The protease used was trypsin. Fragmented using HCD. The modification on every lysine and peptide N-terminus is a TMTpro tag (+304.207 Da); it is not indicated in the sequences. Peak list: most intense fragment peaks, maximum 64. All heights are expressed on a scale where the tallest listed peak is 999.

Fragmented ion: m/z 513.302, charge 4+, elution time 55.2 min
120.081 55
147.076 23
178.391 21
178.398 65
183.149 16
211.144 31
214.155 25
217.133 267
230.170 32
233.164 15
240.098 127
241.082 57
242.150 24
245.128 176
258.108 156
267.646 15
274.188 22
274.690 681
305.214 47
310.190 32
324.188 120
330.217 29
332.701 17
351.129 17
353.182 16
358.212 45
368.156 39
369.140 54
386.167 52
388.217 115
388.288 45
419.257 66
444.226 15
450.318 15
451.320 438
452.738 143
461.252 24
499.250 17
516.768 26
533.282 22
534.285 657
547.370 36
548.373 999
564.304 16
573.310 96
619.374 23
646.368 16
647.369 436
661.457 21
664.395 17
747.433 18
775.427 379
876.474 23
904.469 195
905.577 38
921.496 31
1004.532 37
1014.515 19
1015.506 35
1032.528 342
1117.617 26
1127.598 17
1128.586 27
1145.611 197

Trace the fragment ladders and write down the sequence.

The precursor is at m/z 513.302, its charge is 4+, and its neutral mass is 2049.179 Da.

The y series is read from the C-terminus and starts from water plus a proton (19.018):
y1 451.320: +432.302 = K(+304.21)
y2 548.373: +97.053 = P
y3 661.457: +113.084 = L/I
y5 905.577: +244.120 = possibly F + P, or L/I + M
MH+ exceeds the last y ion by 1144.61, corresponding to an unread stretch

Series: b; read from: N-terminus; start: a proton (1.007):
b1 419.257: +418.250 = N with the terminal +304.21
b2 534.285: +115.028 = D
b3 647.369: +113.084 = L/I
b4 775.427: +128.058 = Q
b5 904.469: +129.042 = E
b6 1032.528: +128.059 = Q
b7 1145.611: +113.083 = L/I

That gives NDLQEQL[244.120 Da]LPK; these steps do not settle the rest. Leu and Ile weigh the same, so both are written L.

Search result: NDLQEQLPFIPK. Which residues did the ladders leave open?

PF weighs 244.121, for the gap of 244.120.
The whole peptide comes to 2049.176 Da, against 2049.179 measured.

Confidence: 99%
Peak assignments: 120.08 (imm F); 183.15 (internal LP-CO); 211.14 (internal LP); 214.16 (internal LQ-CO); 217.13 (internal PF-CO); 240.10 (internal QE-H2O); 242.15 (internal LQ); 245.13 (internal PF); 258.11 (internal QE); 274.69 (y2^2); 305.21 (tag ion); 358.21 (internal LPF); 368.16 (internal QEQ-H2O); 386.17 (internal QEQ); 419.26 (b1); 451.32 (y1); 499.25 (internal LQEQ); 534.29 (b2); 548.37 (y2); 619.37 (a3); 647.37 (b3); 661.46 (y3); 747.43 (a4); 775.43 (b4); 876.47 (a5); 904.47 (b5); 905.58 (y5); 1004.53 (a6); 1014.52 (b6-H2O); 1015.51 (b6-NH3); 1032.53 (b6); 1117.62 (a7); 1127.60 (b7-H2O); 1128.59 (b7-NH3); 1145.61 (b7)